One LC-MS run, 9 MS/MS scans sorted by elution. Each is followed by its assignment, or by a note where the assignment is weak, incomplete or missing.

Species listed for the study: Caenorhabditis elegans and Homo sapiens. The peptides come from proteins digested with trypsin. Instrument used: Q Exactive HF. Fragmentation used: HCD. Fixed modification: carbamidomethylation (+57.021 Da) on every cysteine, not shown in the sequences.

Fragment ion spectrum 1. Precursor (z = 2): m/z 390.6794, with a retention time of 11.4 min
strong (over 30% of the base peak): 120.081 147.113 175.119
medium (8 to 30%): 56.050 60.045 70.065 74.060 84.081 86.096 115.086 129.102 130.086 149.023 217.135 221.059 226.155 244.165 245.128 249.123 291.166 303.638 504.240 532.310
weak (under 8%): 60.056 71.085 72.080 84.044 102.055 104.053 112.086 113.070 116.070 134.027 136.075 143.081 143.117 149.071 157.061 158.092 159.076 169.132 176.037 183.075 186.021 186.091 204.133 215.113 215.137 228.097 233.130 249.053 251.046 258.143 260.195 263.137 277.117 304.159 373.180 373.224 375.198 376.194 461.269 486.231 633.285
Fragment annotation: nothing assigned
Top candidate: not identified

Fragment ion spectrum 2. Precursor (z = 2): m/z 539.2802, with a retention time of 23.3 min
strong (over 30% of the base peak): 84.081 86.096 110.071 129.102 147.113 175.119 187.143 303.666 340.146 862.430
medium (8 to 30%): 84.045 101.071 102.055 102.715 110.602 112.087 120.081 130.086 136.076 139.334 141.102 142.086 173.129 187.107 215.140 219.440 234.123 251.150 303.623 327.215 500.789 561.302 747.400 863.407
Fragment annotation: nothing assigned
Top candidate: none found

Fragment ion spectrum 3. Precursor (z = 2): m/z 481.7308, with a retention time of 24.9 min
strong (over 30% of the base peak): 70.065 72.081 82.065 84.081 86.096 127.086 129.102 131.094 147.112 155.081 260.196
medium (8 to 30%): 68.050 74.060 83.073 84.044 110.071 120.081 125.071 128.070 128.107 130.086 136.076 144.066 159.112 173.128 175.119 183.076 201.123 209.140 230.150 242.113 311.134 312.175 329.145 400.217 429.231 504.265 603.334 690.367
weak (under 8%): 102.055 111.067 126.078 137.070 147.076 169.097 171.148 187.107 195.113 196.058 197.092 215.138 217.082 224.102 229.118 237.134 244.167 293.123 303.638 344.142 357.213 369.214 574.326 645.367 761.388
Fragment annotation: nothing assigned
Top candidate: no confident match

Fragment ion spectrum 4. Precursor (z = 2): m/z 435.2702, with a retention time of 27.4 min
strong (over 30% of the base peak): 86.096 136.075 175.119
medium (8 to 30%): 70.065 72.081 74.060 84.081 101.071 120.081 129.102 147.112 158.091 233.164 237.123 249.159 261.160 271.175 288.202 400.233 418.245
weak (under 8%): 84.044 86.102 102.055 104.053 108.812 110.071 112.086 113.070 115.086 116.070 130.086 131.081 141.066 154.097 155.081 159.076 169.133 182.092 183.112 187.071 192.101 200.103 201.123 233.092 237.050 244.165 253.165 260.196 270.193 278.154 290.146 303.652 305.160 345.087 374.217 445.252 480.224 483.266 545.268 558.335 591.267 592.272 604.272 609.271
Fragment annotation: nothing assigned
Top candidate: unidentified

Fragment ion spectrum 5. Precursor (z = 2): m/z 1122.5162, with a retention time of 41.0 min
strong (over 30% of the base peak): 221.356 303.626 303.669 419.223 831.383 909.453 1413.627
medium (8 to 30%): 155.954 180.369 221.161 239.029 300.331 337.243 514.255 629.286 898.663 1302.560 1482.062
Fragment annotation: nothing assigned
Top candidate: no reliable match

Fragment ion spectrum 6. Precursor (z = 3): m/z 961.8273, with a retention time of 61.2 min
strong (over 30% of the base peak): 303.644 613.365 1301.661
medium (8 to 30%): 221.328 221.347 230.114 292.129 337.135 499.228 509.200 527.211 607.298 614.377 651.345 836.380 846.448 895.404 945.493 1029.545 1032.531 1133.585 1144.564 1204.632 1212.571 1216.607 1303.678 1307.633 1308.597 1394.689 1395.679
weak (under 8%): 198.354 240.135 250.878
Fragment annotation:
y13	1301.661
y9	945.493
b12	1212.571
y10	1032.531
y12	1204.632
y13++	651.345
y11	1133.585
b2-NH3	240.135
Top candidate: KQEGPATQVDSAVGTLPATSPQSTSVQAK - about even, 60%

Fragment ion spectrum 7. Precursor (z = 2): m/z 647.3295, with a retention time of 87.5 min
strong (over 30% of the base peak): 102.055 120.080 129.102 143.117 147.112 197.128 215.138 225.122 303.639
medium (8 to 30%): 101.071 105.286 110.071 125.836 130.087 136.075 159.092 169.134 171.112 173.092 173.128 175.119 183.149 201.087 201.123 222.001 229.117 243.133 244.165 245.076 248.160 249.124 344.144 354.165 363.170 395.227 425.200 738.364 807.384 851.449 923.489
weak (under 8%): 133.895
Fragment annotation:
imm. F	120.080
a2	215.138
a1	102.055
y1-H2O	129.102
y1	147.112
b2-H2O	225.122
y6	738.364
y3	395.227
b3-H2O	354.165
b2	243.133
y2	248.160
y1-NH3	130.087
int. EA	201.087
int. DE	245.076
int. LD	229.117
b4-H2O	425.200
y7	851.449
int. DEV	344.144
int. FT	249.124
int. EA-CO	173.092
int. LD-CO	201.123
Top candidate: ELEALDEVFTK - highly likely, 95%

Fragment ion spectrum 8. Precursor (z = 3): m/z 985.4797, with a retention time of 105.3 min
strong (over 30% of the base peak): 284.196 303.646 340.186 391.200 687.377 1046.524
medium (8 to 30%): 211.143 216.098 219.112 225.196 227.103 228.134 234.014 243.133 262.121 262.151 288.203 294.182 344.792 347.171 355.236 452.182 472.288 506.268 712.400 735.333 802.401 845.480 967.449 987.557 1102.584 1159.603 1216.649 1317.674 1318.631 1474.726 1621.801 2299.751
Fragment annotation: nothing assigned
Top candidate: no reliable match

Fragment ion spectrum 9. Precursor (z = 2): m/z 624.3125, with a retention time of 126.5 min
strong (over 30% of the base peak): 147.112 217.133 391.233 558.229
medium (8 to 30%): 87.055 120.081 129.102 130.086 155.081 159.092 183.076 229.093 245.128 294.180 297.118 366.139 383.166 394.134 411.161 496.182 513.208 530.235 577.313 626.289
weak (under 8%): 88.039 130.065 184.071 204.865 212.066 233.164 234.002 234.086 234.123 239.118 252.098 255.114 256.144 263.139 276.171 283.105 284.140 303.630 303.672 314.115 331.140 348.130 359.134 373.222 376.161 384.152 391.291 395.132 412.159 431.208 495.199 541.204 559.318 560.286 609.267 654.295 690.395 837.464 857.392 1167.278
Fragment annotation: nothing assigned
Top candidate: no reliable match